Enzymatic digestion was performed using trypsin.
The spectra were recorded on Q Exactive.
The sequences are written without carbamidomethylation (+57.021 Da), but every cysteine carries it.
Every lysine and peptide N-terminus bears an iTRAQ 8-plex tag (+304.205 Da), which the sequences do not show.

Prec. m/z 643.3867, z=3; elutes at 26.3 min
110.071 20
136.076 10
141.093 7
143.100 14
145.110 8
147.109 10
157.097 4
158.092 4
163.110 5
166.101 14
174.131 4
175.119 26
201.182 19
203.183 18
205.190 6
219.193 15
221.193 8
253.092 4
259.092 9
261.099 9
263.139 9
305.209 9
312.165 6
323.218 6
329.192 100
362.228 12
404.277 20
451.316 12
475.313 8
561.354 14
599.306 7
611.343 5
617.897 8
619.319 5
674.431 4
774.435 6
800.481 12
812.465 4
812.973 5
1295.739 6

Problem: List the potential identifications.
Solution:
  GIVKDIIHDPGR	99%

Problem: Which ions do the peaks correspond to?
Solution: 175.12 -> y(1); 329.19 -> y(3); 362.23 -> b(1); 475.31 -> b(2); 561.35 -> b(5)++; 617.90 -> b(6)++; 674.43 -> b(7)++; 800.48 -> b(9)++; 158.09 -> y(1)-NH3; 312.17 -> y(3)-NH3; 253.09 -> HD internal; 110.07 -> imm H; 305.21 -> intact tag

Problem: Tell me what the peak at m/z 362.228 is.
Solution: At m/z 362.228: b(1), corresponding to the first residue (G), charge 1+.

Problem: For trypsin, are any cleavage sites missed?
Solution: 1, on the C-terminal side of K4.